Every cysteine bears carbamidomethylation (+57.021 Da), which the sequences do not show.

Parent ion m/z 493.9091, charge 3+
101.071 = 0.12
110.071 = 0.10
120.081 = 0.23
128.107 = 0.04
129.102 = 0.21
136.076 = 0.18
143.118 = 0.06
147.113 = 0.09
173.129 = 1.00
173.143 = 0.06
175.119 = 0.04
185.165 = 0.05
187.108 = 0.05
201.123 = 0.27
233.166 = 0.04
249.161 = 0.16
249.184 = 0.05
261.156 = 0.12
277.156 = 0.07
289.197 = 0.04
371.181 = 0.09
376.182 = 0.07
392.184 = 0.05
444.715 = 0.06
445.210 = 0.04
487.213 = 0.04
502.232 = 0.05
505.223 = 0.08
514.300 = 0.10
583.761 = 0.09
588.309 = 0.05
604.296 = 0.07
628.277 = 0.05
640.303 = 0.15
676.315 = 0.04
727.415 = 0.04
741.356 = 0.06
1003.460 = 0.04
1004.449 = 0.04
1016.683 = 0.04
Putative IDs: {"TVLYDFHVEN(deam)GGK": "confident"}
Modified residues: deamidation on N10 | Precursor mass error: +0.9 ppm | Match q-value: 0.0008 | From protein: Aminomethyltransferase, mitochondrial (AXG93_1474s1190, A0A176WBQ4) | Location: 466-478
What each peak is:
| m/z | ion |
|---|---|
| 173.129 | a2 |
| 201.123 | b2 |
| 120.081 | imm(F) |
| 129.102 | y1-18 |
| 136.076 | imm(Y) |
| 249.161 | internal LY-28 |
| 640.303 | y11^2 |
| 261.156 | y3 |
| 110.071 | imm(H) |
| 371.181 | y7^2 |
| 583.761 | y10^2 |
| 147.113 | y1 |
| 505.223 | y5 |
| 277.156 | internal LY |
| 604.296 | y6 |
| 376.182 | y4 |
| 444.715 | y8^2 |
| 741.356 | y7 |
| 392.184 | internal LYD |
| 502.232 | y9^2 |
| 187.108 | y2-17 |
| 487.213 | y5-18 |
| 1003.460 | y9 |

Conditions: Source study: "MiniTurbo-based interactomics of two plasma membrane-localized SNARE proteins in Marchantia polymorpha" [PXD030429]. The sample was prepared from Marchantia polymorpha. The proteins underwent trypsin digestion. Spectra from Q Exactive, fragmentation method HCD.